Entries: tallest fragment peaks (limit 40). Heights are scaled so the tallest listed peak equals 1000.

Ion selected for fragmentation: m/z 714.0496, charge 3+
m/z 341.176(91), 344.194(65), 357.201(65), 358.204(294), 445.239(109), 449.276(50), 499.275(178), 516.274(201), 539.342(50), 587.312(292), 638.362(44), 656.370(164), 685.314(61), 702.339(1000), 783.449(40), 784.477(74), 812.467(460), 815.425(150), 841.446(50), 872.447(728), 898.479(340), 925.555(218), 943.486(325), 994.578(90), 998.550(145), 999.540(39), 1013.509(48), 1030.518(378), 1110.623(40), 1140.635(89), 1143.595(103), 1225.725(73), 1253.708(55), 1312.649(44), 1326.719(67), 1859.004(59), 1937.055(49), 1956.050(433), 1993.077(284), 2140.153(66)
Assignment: GQPSKPFVGVLSAGIN(deam)AASPNK
P(correct): 99%
Modified residues: deamidation on N16; Molecular formula: C95H154N26O30; Calculated monoisotopic mass: 2139.1324 Da; Error: -2.5 ppm; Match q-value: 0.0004; From protein: Maltose/maltodextrin-binding periplasmic protein (malE, P0AEX9); Protein positions: 278-299; Taxon: Escherichia coli; Observed mass: 2139.127 Da
Fragment ions: y3 at 358.204, y4 at 445.239, y5 at 516.274, y6 at 587.312, y7 at 702.339, y8 at 815.425, y9 at 872.447, y10 at 943.486, y11 at 1030.518, y12 at 1143.595, b8 at 841.446, b9 at 898.479, b10++ at 499.275, b11 at 1110.623, y3-NH3 at 341.176, y7-NH3 at 685.314, y20-H2O at 1937.055, int PFV at 344.194, int PSKPFV at 656.370

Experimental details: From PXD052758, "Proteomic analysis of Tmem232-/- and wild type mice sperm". The origin of the sample is Mus musculus. Recorded for this sample: material: sperm from caudal epididymis; time: 8 weeks old; multiplexed genotypes: Tmem232 knockout and wild type. The proteins underwent trypsin digestion. The spectra were recorded on timsTOF Pro. Note that fragments of known charge are reported as if singly charged.